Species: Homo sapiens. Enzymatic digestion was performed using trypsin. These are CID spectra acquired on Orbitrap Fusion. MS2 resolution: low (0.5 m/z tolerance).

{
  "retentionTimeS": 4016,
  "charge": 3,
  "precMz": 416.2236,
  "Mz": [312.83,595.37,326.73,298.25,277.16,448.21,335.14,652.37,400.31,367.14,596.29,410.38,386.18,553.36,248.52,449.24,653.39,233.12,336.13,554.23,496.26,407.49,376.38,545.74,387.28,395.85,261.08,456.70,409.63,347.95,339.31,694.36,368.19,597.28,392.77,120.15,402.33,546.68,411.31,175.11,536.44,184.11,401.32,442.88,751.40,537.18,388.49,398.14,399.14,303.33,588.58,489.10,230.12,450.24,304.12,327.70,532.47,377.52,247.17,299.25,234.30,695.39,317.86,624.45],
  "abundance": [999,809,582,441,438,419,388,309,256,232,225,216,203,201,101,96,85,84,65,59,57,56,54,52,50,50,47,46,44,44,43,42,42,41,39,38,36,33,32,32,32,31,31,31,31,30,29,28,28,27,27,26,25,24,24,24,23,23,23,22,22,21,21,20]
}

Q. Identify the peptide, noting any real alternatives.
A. (tmt)-HEGVFIC(cam)R (99%)

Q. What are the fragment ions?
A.
immonium F: 120.15
y1: 175.11
b2 2+: 248.52
b3 2+: 277.16
y4 2+: 298.25
b4 2+: 326.73
y2: 335.14
b1: 367.14
b1 iso1: 368.19
b5 2+: 400.31
precursor-H2O 3+: 410.38
y3: 448.21
y3 iso1: 449.24
b2: 496.26
b3: 553.36
b3 iso1: 554.23
y4: 595.37
y4 iso1: 596.29
b4: 652.37
b4 iso1: 653.39
y5: 694.36
y5 iso1: 695.39
y6: 751.40

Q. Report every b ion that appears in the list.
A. b1, b2, b3, b4 and b5.

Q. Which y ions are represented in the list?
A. y1, y2, y3, y4, y5 and y6.